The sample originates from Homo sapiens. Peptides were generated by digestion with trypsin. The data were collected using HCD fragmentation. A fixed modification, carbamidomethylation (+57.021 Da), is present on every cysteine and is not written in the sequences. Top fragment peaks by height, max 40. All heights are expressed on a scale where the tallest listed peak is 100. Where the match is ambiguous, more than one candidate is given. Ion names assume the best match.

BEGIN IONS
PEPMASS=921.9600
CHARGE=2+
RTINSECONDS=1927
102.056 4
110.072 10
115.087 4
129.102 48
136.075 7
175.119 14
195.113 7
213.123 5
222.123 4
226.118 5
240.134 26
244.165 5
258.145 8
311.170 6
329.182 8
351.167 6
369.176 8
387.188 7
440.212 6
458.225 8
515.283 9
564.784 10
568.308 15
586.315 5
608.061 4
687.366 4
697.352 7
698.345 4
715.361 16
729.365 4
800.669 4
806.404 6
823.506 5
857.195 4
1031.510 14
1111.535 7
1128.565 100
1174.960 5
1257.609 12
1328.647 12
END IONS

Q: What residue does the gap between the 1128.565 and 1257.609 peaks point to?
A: The gap equals 129.044 and corresponds to glutamate (E), which has a residue mass of 129.043.

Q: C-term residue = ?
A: Residue: arginine (R).

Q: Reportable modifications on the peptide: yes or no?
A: No, there is none to report.

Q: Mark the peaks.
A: 1128.565 -> y(10), 240.134 -> b(2)-H2O, 715.361 -> b(6), 568.308 -> b(5)-H2O, 175.119 -> y(1), 1031.510 -> y(9), 1257.609 -> y(11), 1328.647 -> y(12), 564.784 -> y(10)^2, 515.283 -> b(4), 458.225 -> int EEKA, 329.182 -> int EKA, 369.176 -> b(3)-H2O, 258.145 -> b(2), 697.352 -> b(6)-H2O, 1111.535 -> y(10)-NH3, 195.113 -> int PP, 387.188 -> b(3), 806.404 -> y(7), 311.170 -> int EKA-H2O, 226.118 -> int PQ, 586.315 -> b(5), 687.366 -> a(6), 102.056 -> immonium E

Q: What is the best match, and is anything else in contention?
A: KEEKAEPPQAMNALMR [very strong]

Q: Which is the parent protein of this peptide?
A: Interleukin enhancer-binding factor 3 (ILF3, Q12906), residues 393 to 408.

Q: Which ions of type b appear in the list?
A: b2, b3, b4, b5 and b6.

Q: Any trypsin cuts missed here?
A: 2, after K1 and K4.

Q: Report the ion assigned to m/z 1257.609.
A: m/z 1257.609 is due to y(11), that is, the last 11 residues (EPPQAMNALMR), charge 1+.